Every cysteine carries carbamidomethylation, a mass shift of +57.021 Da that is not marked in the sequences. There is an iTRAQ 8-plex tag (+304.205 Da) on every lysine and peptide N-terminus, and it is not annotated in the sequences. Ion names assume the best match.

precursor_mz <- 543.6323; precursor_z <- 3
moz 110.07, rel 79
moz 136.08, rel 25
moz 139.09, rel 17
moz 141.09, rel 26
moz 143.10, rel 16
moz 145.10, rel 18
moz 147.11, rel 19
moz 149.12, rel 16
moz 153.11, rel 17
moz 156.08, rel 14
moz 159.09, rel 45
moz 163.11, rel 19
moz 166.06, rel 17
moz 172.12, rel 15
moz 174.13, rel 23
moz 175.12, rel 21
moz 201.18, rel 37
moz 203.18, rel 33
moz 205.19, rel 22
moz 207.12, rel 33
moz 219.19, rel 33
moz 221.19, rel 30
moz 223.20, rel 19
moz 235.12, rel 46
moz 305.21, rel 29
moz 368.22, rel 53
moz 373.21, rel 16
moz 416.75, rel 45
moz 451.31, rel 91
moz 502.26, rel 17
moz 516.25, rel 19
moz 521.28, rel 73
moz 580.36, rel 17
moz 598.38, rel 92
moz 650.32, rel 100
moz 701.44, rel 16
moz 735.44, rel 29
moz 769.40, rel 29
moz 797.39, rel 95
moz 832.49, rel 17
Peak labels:
y1	451.31
y2	598.38
y3	735.44
y3^2+	368.22
y4	832.49
y4^2+	416.75
b2	521.28
b3	650.32
b4	797.39
b6^2+	516.25
a4	769.40
PH-28 internal	207.12
PH internal	235.12
imm H	110.07
intact tag	305.21
Best candidate: TDEFPHFK
Confidence: near certain, 99%
PTMs: only the fixed ones | Formula: C62[13C]14H113N17[15N]2O20 | Calculated monoisotopic mass: 1627.8820 Da | Mass error: -4.2 ppm | Explained intensity: 60% | Bond coverage: 6 of 7 | Source protein: VCBS repeat-containing protein (C7M84_000902, A0A423TV81) | Position in protein: 276-283 | Order not fixed by the main ion series: T1-D2

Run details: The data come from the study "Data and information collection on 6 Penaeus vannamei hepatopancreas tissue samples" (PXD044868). Source species: Penaeus vannamei. Conditions of this sample: material: hepatopancreas; treatment: white spot syndrome virus infection; time: 12 h post infection. Protein digestion was performed with trypsin. Run on Q Exactive HF.